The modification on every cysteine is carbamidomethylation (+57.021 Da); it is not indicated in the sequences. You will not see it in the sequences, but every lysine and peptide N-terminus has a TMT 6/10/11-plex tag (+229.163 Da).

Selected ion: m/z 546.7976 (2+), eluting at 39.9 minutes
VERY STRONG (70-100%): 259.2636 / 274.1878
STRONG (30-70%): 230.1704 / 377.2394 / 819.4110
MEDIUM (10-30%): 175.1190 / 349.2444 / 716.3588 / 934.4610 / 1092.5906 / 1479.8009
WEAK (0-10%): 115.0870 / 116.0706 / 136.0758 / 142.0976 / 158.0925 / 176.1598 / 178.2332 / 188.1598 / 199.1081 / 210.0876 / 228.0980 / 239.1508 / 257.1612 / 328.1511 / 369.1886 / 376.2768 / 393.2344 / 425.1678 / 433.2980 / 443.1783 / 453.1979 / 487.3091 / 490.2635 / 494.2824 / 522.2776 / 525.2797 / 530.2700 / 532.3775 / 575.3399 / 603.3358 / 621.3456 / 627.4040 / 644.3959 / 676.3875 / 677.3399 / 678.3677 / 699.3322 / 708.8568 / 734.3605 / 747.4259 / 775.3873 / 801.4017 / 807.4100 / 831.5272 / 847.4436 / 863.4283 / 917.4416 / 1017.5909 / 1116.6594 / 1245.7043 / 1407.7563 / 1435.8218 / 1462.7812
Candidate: FPETDVR
How sure: very strong
PTMs: only the fixed ones | Chemical formula: C46[13C]4H78N11[15N]O15 | Theoretical neutral mass: 1091.5814 Da | Intensity explained: 56% | Bond coverage: 4 of 6 | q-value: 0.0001 | Protein: DNA gyrase subunit A (gyrA, P05653) | Position in protein: 673-679 | Protein's organism: Bacillus subtilis | Order taken from the database: P2-E3, T4-D5
Peak identities: 158.0925 is y1-NH3+ | 175.1190 is y1+ | 230.1704 is tag ion | 257.1612 is y2-NH3+ | 274.1878 is y2+ | 328.1511 is internal PET | 349.2444 is a1+ | 377.2394 is b1+ | 443.1783 is internal PETD | 490.2635 is y4+ | 575.3399 is a3+ | 603.3358 is b3+ | 699.3322 is y6-NH3+ | 716.3588 is y6+ | 801.4017 is b5-H2O+ | 819.4110 is b5+ | 1092.5906 is precursor+

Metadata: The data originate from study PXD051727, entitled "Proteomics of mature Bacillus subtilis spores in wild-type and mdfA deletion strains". The sample analysed here came from Bacillus subtilis PY79. Sample details: strain: PY79; material: mature spores; extract: high pH reversed-phase peptide fraction; fraction: 3. Cleavage enzyme: trypsin. The experiment used Orbitrap Fusion as its mass spectrometer.